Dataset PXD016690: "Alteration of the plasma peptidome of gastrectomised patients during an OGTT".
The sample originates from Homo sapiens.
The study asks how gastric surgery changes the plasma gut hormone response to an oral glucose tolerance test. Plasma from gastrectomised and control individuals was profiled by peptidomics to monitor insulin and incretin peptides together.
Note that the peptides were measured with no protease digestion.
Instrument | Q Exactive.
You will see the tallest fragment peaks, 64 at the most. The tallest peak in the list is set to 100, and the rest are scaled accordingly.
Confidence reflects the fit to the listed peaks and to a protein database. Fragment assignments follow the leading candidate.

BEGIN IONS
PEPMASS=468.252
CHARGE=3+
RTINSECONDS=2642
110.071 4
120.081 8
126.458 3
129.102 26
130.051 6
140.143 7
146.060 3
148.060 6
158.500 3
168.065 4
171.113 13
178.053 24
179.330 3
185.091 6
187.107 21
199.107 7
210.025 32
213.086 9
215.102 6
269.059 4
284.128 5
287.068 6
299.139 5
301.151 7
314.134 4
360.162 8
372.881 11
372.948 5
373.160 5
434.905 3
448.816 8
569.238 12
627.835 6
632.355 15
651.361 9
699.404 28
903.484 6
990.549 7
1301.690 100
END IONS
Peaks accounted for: [(1301.690, "y(12)"), (632.355, "y(5)"), (171.113, "a(2)"), (199.107, "b(2)"), (990.549, "y(9)"), (130.051, "y(1)-H2O"), (148.060, "y(1)"), (314.134, "b(3)")]
Match: TPDVSSALDKLKE
Probability correct: 0.99
Modifications: none; Molecular formula: C60H103N15O23; Calculated monoisotopic mass: 1401.7351 Da; Intensity explained: 36%; Bond coverage: 6 of 12; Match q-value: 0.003; Protein's organism: Homo sapiens